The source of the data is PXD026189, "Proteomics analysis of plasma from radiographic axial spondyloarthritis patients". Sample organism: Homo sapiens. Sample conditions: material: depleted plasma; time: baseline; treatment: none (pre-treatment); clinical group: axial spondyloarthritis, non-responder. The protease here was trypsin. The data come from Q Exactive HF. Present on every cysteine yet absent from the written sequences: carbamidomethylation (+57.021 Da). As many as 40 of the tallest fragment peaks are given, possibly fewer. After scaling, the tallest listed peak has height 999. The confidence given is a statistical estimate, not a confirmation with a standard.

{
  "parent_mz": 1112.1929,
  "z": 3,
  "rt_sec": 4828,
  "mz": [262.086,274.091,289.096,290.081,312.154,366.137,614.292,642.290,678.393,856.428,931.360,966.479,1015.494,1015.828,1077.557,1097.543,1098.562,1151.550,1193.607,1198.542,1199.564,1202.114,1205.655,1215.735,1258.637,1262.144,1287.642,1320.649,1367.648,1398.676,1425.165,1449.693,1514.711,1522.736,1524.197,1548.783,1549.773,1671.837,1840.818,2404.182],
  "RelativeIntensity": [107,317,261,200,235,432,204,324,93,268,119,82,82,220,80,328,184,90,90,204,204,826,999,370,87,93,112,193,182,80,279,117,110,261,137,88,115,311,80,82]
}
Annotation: 678.393 y6 | 1205.655 y11 | 1548.783 y14 +VED | 2404.182 y22 | 1287.642 y24^2 +GI | 1367.648 y25^2 +C | 1425.165 y26^2 +D | 1015.828 y28^3 +PV | 289.096 b2 +CQ | 1193.607 y22-H2O^2 | 312.154 int. PVD | 642.290 int. PVDCGI
Putative IDs:
  CQPVDCGIPESIEN(deam)GKVEDPESTLFGSVIR selected as M+1, probability 45%
  CQ(deam)PVDCGIPESIENGKVEDPESTLFGSVIR selected as M+1, probability 35%
  CQ(deam)PVDCGIPESIEN(deam)GKVEDPESTLFGSVIR, probability 10%
Organism: Homo sapiens
Neutral mass: 3333.557 Da (M+1 peak)